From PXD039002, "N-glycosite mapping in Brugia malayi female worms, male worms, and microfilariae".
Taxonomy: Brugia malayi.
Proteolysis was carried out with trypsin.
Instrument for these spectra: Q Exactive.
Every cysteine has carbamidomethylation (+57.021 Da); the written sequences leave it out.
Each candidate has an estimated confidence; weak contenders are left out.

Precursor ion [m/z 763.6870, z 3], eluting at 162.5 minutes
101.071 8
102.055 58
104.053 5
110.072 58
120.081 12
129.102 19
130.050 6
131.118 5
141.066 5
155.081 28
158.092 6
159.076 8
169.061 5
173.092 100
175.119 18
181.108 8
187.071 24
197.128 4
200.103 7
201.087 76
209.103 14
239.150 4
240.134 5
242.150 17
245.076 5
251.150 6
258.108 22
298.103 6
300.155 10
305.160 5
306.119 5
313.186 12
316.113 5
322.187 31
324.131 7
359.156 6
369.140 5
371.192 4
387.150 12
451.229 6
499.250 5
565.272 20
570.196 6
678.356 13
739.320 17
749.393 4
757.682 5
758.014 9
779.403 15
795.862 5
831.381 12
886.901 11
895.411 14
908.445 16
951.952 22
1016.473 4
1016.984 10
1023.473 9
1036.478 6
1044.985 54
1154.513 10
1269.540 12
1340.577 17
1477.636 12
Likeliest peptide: AEGELQAIHADMDETLNEFR
Match confidence: 0.99
Modifications: none
Chemical formula: C96H149N27O36S
Calculated mass: 2288.0379 Da
Precursor error: +0.5 ppm
Bond coverage: 18 of 19
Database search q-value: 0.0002
Annotated peaks: 101.071 -> Imm-Q, 102.055 -> Imm-E, 104.053 -> Imm-M, 110.072 -> Imm-H, 120.081 -> Imm-F, 158.092 -> y1-NH3, 159.076 -> internal EG-CO, 169.061 -> internal EG-H2O, 173.092 -> a2, 175.119 -> y1, 181.108 -> internal HA-CO, 187.071 -> internal EG, 200.103 -> internal QA, 201.087 -> b2, 209.103 -> internal HA, 242.150 -> internal LQ, 245.076 -> internal DE, 251.150 -> internal IH, 258.108 -> b3, 298.103 -> internal EGE-H2O, 300.155 -> internal GEL, 305.160 -> y2-NH3, 313.186 -> internal LQA, 316.113 -> internal EGE, 322.187 -> y2, 324.131 -> internal HAD, 359.156 -> a4, 369.140 -> b4-H2O, 371.192 -> internal ELQ, 387.150 -> b4, 451.229 -> y3, 565.272 -> y4, 678.356 -> y5, 739.320 -> y12++, 757.682 -> prec-H2O+++, 758.014 -> prec-NH3+++, 779.403 -> y6, 795.862 -> y13++, 831.381 -> y14++, 886.901 -> y15-NH3++, 895.411 -> y15++, 908.445 -> y7, 951.952 -> y16++, 1016.473 -> y17++, 1023.473 -> y8, 1036.478 -> y18-NH3++, 1044.985 -> y18++, 1154.513 -> y9, 1269.540 -> y10, 1340.577 -> y11, 1477.636 -> y12